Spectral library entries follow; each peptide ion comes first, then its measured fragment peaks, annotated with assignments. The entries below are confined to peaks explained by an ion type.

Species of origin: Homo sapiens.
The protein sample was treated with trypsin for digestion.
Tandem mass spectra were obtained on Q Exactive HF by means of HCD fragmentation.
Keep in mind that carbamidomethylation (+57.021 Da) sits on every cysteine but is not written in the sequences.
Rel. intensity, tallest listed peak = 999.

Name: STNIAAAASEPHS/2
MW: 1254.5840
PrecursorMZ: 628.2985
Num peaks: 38
143.0817 52 internal AA
157.1336 31 internal IA-CO
161.0922 44 a2
171.0767 107 b2-H2O
185.1287 33 internal IA
189.0871 89 b2
200.1395 241 internal NI-CO
207.1240 44 internal PH-CO
216.0984 45 internal TN
228.1345 126 internal NI
235.1191 268 internal PH
243.1088 131 y2
275.1354 60 a3
285.1195 206 b3-H2O
285.1561 29 internal AAAA
299.1716 64 internal NIA
303.1299 363 b3
322.1512 210 y3-H2O
340.1618 999 y3
370.2079 56 internal NIAA
388.2191 161 a4
398.2040 34 b4-H2O
416.2139 130 b4
451.1935 74 y4-H2O
459.2567 29 a5
469.2044 47 y4
469.2414 34 b5-H2O
487.2508 59 b5
556.2365 156 y5
558.2889 41 b6
609.2615 36 y6-H2O
698.3105 272 y7
751.3376 32 y8-H2O
769.3472 309 y8
822.3743 59 y9-H2O
840.3848 544 y9
953.4675 83 y10
1067.5155 37 y11
Certainty: 99%